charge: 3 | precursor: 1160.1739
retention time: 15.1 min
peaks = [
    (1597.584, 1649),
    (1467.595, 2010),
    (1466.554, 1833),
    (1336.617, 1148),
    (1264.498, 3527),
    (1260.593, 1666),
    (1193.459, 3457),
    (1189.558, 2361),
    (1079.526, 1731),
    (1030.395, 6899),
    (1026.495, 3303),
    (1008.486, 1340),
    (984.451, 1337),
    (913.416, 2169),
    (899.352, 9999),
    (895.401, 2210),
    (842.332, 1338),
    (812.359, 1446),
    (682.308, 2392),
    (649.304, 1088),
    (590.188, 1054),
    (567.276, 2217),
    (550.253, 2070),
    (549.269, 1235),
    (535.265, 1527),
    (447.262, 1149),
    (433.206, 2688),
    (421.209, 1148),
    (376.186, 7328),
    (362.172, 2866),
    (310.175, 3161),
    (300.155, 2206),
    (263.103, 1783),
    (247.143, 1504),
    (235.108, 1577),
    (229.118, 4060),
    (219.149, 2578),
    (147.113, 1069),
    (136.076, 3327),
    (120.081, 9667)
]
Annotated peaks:
y1 +K	147.11
y2 +Y	310.18
y4 +QE	567.28
y5 +D	682.31
y6 +C[Carbamidomethyl]	842.33
y7 +G	899.35
y8 +M	1030.40
y9 +Y	1193.46
y10 +A	1264.50
y12 +SD	1466.55
y13 +M	1597.58
b2 +LD	229.12
b3 +F	376.19
y3-H2O	421.21
y4-H2O	549.27
y4-NH3	550.25
int(FV-CO)	219.15
int(AY)	235.11
int(FV)	247.14
int(DF)	263.10
int(DFV)	362.17
int(DFVA)	433.21
int(PATGAH)	535.27
imm(F)	120.08
imm(Y)	136.08
Sequence: LDFVAPATGAHNYTLYFMSDAYMGC[Carbamidomethyl]DQEYK [0.90]
Mods: carbamidomethylation on C25; Calculated monoisotopic mass: 3477.4992 Da; Explained intensity: 76%; Bond coverage: 13 of 29; Measured neutral mass: 3477.500 Da

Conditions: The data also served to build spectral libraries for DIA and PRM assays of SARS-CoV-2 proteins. Digestion was done with trypsin. Data acquired on Orbitrap Fusion Lumos.